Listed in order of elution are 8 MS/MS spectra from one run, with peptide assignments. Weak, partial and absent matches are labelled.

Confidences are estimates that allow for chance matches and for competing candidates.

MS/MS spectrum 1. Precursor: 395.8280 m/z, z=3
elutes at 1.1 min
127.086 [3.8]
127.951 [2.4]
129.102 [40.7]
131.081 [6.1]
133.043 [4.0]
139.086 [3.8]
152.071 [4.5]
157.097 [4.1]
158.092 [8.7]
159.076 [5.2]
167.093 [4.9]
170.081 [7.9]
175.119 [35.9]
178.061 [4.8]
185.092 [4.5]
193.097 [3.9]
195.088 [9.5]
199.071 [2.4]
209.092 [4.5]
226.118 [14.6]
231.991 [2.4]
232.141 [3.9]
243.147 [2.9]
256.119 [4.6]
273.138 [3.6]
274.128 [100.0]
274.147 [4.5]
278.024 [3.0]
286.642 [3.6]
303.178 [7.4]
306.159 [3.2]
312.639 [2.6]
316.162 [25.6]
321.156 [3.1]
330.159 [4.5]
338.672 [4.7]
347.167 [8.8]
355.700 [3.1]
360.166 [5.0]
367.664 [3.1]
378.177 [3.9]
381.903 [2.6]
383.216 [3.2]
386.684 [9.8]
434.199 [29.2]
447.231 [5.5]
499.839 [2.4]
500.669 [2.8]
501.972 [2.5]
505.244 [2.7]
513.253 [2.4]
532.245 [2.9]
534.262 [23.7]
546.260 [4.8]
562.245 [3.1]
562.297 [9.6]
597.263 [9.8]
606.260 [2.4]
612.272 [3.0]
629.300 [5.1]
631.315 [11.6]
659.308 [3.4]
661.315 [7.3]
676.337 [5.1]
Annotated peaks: no ion series assigned
Suggested sequence: unidentified
Precursor neutral mass: 1184.462 Da

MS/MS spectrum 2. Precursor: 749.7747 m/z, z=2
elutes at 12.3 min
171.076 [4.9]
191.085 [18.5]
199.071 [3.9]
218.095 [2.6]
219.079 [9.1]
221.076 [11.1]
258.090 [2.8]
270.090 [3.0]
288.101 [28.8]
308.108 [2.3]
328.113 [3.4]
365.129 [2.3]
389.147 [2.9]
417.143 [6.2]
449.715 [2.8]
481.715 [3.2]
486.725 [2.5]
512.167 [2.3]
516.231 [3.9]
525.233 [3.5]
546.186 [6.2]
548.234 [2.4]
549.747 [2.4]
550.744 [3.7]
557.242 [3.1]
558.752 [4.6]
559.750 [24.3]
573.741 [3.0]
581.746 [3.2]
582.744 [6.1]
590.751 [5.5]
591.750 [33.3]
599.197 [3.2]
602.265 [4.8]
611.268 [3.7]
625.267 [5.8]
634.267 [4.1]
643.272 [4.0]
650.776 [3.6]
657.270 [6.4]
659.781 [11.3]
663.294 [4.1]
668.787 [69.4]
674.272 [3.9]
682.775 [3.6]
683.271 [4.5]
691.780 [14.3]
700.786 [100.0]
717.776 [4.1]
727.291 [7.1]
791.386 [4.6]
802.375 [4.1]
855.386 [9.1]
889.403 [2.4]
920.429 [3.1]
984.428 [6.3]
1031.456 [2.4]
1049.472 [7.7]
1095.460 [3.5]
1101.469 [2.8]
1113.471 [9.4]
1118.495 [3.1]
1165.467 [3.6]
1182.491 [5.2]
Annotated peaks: y2 +SD at 221.076 | y3 +S at 308.108 | y4 +G at 365.129 | y5 +M[+15.9949] at 512.167 | y6 +S at 599.197 | y7 +K at 727.291 | y8 +K at 855.386 | y9 +E at 984.428 | y10 +E at 1113.471 | y10^2+ at 557.242 | b2 +SM at 219.079 | y7-CH4SO at 663.294 | y8-CH4SO at 791.386 | y9-CH4SO at 920.429 | y10-CH4SO at 1049.472 | y10-H2O at 1095.460 | y10-H2O^2+ at 548.234 | y11-H3PO4 at 1182.491 | y11-H3PO4^2+ at 591.750 | y12-H3PO4^2+ at 657.270 | b3-H3PO4 at 288.101 | b4-H3PO4 at 417.143 | b5-H3PO4 at 546.186 | b7-H3PO4 at 802.375 | b8-H3PO4 at 889.403 | b11-H3PO4^2+ at 590.751 | b12-H3PO4^2+ at 634.267 | a2 at 191.085 | precursor-H3PO4^2+ at 700.786 | precursor-CH4SO^2+ at 717.776
Suggested sequence: SMS[+79.9663]EEKKSM[+15.9949]GSSD
Probability: 99%
Precursor neutral mass: 1497.535 Da

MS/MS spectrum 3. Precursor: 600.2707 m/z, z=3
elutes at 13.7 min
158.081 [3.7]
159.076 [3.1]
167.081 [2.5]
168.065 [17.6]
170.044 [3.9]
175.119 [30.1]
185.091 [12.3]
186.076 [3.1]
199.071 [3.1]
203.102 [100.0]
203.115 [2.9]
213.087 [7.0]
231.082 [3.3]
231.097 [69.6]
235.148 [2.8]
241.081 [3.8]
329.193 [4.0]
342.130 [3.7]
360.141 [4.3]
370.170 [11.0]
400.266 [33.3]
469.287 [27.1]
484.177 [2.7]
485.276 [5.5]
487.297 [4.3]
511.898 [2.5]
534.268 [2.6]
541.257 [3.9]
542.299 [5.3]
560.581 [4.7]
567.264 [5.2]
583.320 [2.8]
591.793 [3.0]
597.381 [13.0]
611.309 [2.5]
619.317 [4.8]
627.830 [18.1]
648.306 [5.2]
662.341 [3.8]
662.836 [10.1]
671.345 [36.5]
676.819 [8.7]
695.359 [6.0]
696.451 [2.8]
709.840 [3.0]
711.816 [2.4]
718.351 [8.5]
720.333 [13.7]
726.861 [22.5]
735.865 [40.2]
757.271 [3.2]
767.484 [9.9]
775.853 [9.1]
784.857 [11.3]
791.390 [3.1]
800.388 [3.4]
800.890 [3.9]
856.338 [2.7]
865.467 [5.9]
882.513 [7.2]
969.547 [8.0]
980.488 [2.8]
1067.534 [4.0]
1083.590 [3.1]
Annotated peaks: y1 +R at 175.119 | y3 +PK at 400.266 | y4 +S[+79.9663] at 567.264 | y5 +K at 695.359 | y7 +AV at 865.467 | y8 +D at 980.488 | y9 +S at 1067.534 | y9^2+ at 534.268 | y11^2+ +NN at 648.306 | y12^2+ +G at 676.819 | y13^2+ +S at 720.333 | y14^2+ +E at 784.857 | b2 +TE at 231.097 | b3 +E at 360.141 | y4-H3PO4 at 469.287 | y4-H3PO4^2+ at 235.148 | y5-H3PO4 at 597.381 | y6-H3PO4 at 696.451 | y7-H3PO4 at 767.484 | y8-H3PO4 at 882.513 | y9-H3PO4 at 969.547 | y9-H3PO4^2+ at 485.276 | y10-H3PO4 at 1083.590 | y10-H3PO4^2+ at 542.299 | y12-H3PO4^2+ at 627.830 | y13-H3PO4^2+ at 671.345 | y13-NH3^2+ at 711.816 | y14-H3PO4^2+ at 735.865 | y14-H2O^2+ at 775.853 | y15-H3PO4^2+ at 800.388 | b2-H2O at 213.087 | b3-H2O at 342.130 | a2 at 203.102 | y15-H3PO4^2+ iso1 at 800.890
Suggested sequence: TEESGNNSDAVKS[+79.9663]PKR
Probability: 99%
Precursor neutral mass: 1797.790 Da

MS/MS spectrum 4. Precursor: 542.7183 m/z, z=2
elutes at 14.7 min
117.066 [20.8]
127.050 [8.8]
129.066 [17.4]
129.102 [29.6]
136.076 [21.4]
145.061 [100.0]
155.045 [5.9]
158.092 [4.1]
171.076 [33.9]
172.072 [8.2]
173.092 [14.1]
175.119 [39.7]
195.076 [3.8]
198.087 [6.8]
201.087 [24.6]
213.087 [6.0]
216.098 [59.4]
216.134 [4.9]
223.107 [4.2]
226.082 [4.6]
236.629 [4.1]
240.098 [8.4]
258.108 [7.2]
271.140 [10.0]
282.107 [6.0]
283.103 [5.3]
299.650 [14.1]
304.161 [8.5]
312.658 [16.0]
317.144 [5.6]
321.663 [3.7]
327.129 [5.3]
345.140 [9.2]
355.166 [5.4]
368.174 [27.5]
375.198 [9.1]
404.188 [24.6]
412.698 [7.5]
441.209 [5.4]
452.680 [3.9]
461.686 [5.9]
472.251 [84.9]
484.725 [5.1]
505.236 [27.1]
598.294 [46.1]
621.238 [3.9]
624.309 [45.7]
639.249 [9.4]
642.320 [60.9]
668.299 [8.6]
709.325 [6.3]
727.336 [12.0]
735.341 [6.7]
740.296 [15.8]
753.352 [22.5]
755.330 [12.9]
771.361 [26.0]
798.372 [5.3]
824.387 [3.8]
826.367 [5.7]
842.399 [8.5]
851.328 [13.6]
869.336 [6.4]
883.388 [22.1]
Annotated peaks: y1 +R at 175.119 | y2 +E at 304.161 | y3 +A at 375.198 | y4 +P at 472.251 | y5 +S[+79.9663] at 639.249 | y6 +T at 740.296 | y7 +E at 869.336 | b2 +SG at 145.061 | b3 +A at 216.098 | b4 +E at 345.140 | y1-NH3 at 158.092 | y5-H2O at 621.238 | y5-H3PO4^2+ at 271.140 | y6-H3PO4 at 642.320 | y6-H3PO4^2+ at 321.663 | y7-H3PO4 at 771.361 | y7-H2O at 851.328 | y8-H3PO4 at 842.399 | y8-H2O^2+ at 461.686 | b2-H2O at 127.050 | b3-H2O at 198.087 | b4-H2O at 327.129 | a2 at 117.066 | a4 at 317.144 | internal GA at 129.066 | internal AE-CO at 173.092 | internal AE at 201.087 | internal GAE-H2O at 240.098 | internal GAE at 258.108
Suggested sequence: SGAETS[+79.9663]PAER
Probability: 99%
Precursor neutral mass: 1083.422 Da

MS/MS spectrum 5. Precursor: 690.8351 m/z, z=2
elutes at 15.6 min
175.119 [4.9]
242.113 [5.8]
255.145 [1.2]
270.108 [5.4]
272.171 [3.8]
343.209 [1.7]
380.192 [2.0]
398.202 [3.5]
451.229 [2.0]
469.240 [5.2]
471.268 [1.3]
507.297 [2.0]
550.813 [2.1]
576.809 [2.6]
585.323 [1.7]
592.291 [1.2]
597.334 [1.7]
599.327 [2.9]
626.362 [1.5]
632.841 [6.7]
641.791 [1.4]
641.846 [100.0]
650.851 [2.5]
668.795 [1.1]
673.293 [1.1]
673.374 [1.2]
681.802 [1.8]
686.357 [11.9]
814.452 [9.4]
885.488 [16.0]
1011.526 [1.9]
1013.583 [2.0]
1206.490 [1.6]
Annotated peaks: y1 +R at 175.119 | y2 +P at 272.171 | y3 +A at 343.209 | y4 +Q at 471.268 | y5 +Q at 599.327 | y6 +S at 686.357 | y7 +K at 814.452 | y8 +A at 885.488 | y9 +K at 1013.583 | y9^2+ at 507.297 | y10^2+ +S at 550.813 | y2-NH3 at 255.145 | y11-H3PO4^2+ at 585.323 | b3-H3PO4 at 270.108 | b4-H3PO4 at 398.202 | b5-H3PO4 at 469.240 | b6-H3PO4 at 597.334 | b10-H3PO4 at 1011.526 | precursor-H3PO4^2+ at 641.846
Suggested sequence: [+42.0106]-AS[+79.9663]SKAKSQQAPR
Probability: 90%
Close rivals: [+42.0106]-ASS[+79.9663]KAKSQQAPR, probability 10%
Precursor neutral mass: 1379.656 Da

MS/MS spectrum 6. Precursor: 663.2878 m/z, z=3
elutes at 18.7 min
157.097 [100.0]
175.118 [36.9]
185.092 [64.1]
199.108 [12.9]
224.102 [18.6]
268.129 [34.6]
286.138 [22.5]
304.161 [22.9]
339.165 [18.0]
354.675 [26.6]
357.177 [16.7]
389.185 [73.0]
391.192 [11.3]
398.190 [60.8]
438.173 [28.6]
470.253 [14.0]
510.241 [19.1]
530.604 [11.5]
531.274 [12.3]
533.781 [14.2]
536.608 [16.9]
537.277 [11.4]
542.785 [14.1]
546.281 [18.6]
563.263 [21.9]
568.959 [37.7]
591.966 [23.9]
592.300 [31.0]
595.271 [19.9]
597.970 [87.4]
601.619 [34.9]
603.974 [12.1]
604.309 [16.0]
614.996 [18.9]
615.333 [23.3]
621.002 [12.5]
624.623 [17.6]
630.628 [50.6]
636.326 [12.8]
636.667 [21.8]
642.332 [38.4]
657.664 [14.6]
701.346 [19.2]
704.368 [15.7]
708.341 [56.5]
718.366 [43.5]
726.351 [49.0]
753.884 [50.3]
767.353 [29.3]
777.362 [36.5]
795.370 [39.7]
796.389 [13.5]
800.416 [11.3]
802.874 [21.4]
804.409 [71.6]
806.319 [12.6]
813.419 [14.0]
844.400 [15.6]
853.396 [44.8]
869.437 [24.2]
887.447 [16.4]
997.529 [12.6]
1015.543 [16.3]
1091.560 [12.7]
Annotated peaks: y1 +R at 175.118 | y2 +E at 304.161 | y6 at 806.319 | b2 +SP at 185.092 | b3 +T at 286.138 | b4 +A at 357.177 | b7 +SEK at 701.346 | b9 +SV at 887.447 | b10 +K at 1015.543 | y4-H3PO4 at 510.241 | y6-H3PO4 at 708.341 | y6-H3PO4^2+ at 354.675 | y7-H3PO4^2+ at 438.173 | y10-H3PO4^2+ at 595.271 | y13-H3PO4^2+ at 767.353 | y14-H3PO4^2+ at 802.874 | y15-H3PO4^2+ at 853.396 | b3-H2O at 268.129 | b4-H2O at 339.165 | b9-H2O at 869.437 | b10-H2O at 997.529 | b11-H3PO4^2+ at 542.785 | a2 at 157.097 | precursor-H3PO4^3+ at 630.628 | internal PT at 199.108
Suggested sequence: SPTASEKSVKS[+79.9663]PTHS[+79.9663]ER
Probability: 40%
Close rivals: SPTASEKS[+79.9663]VKSPTHS[+79.9663]ER, probability 20%; SPTASEKSVKS[+79.9663]PT[+79.9663]HSER, probability 20%; SPTASEKS[+79.9663]VKSPT[+79.9663]HSER, probability 10%
Precursor neutral mass: 1986.842 Da

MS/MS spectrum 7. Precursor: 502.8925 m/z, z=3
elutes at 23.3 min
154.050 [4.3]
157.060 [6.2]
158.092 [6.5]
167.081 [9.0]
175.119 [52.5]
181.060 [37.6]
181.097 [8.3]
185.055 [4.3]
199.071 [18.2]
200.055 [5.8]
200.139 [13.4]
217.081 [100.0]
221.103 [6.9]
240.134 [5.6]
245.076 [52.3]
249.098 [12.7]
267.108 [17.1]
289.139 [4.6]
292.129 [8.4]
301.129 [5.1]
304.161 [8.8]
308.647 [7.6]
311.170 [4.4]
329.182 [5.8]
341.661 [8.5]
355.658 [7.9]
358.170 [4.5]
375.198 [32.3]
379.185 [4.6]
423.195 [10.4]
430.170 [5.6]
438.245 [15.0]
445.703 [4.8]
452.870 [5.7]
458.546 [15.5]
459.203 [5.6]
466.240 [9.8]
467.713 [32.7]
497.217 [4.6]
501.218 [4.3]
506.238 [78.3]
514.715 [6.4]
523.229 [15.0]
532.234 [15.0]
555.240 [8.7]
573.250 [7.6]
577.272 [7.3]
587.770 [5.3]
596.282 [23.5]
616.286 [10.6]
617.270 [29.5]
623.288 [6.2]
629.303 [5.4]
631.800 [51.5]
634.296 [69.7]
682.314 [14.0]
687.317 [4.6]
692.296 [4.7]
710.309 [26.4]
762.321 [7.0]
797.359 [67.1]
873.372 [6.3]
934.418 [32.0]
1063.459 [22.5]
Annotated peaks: y1 +R at 175.119 | y2 +E at 304.161 | y3 +A at 375.198 | y4 +M at 506.238 | y5 +Q at 634.296 | y6 +Y at 797.359 | y7 +H at 934.418 | y7^2+ at 467.713 | y8 +E at 1063.459 | y8^2+ at 532.234 | y9^2+ +K at 596.282 | y10^2+ +A at 631.800 | b2 +DE at 245.076 | b5 +AKE at 573.250 | b6 +H at 710.309 | b6^2+ at 355.658 | b7 +Y at 873.372 | b8^2+ +Q at 501.218 | y1-NH3 at 158.092 | y3-NH3 at 358.170 | y5-H2O at 616.286 | y5-NH3 at 617.270 | y5-H2O^2+ at 308.647 | y7-NH3^2+ at 459.203 | y8-H2O^2+ at 523.229 | y9-NH3^2+ at 587.770 | y10-NH3^2+ at 623.288 | y11-H2O^2+ at 687.317 | b5-H2O at 555.240 | b6-H2O at 692.296 | a2 at 217.081 | a6 at 682.314 | precursor-NH3^3+ at 497.217 | internal AK at 200.139 | internal EH-H2O at 249.098 | internal EH at 267.108 | internal YQ at 292.129 | internal HY at 301.129 | internal EAK-H2O at 311.170 | internal EAK at 329.182 | internal EHY at 430.170 | internal AKEH at 466.240
Suggested sequence: DEAKEHYQMAER
Probability: 99%
Precursor neutral mass: 1505.656 Da

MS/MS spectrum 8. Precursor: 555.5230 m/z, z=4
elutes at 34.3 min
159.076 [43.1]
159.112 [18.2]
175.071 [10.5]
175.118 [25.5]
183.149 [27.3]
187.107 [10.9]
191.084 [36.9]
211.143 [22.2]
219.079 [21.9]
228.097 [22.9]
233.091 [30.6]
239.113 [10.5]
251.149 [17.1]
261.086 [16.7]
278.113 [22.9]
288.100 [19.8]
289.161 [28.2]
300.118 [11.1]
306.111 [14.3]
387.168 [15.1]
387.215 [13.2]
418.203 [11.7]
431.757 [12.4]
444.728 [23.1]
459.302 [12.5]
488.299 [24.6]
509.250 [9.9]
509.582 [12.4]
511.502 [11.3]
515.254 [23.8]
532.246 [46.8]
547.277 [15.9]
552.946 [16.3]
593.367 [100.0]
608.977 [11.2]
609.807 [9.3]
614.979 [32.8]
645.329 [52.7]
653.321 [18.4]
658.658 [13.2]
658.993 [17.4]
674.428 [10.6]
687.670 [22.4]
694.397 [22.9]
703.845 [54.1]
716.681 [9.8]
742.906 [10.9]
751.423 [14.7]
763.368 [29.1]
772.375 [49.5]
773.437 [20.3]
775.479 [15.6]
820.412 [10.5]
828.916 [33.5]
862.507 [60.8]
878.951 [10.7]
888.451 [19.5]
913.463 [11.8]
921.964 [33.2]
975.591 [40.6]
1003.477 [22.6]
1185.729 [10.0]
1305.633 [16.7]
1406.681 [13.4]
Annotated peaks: y1 +R at 175.118 | y2 +N at 289.161 | y3 +E at 418.203 | y4 +N at 532.246 | y5 +L at 645.329 | y6^2+ +K at 387.215 | y7 +D at 888.451 | y7^2+ at 444.728 | y8 +D at 1003.477 | y10^2+ +SK at 609.807 | y11 +S at 1305.633 | y11^2+ at 653.321 | y12 +T at 1406.681 | y12^2+ at 703.845 | y13^2+ +H at 772.375 | y13^3+ at 515.254 | y14^2+ +L at 828.916 | y14^3+ at 552.946 | y16^2+ +SV at 921.964 | y16^3+ at 614.979 | y17^3+ +M at 658.658 | y18^3+ +S at 687.670 | y19^3+ +S at 716.681 | b2 +AS at 159.076 | y13-H2O^2+ at 763.368 | b3-H2O at 228.097 | internal SV-CO at 159.112 | internal SS at 175.071 | internal SV at 187.107 | internal SM-CO at 191.084 | internal SM at 219.079 | internal HT at 239.113 | internal LH at 251.149 | internal SSM-H2O at 288.100 | internal SSM at 306.111 | y17^3+ iso1 at 658.993
Suggested sequence: ASSMSVLHTSSKDDKLNENR
Probability: 99%
Precursor neutral mass: 2218.063 Da

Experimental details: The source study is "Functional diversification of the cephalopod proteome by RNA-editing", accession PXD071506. Organisms in this study: Homo sapiens and Doryteuthis pealeii. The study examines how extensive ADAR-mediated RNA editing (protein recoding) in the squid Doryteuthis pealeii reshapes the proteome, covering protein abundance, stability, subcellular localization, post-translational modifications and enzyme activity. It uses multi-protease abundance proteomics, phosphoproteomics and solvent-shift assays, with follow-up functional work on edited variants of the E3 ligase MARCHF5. The protein sample was treated with trypsin for digestion. Spectra were acquired by HCD fragmentation; the instrument was Orbitrap Exploris 480.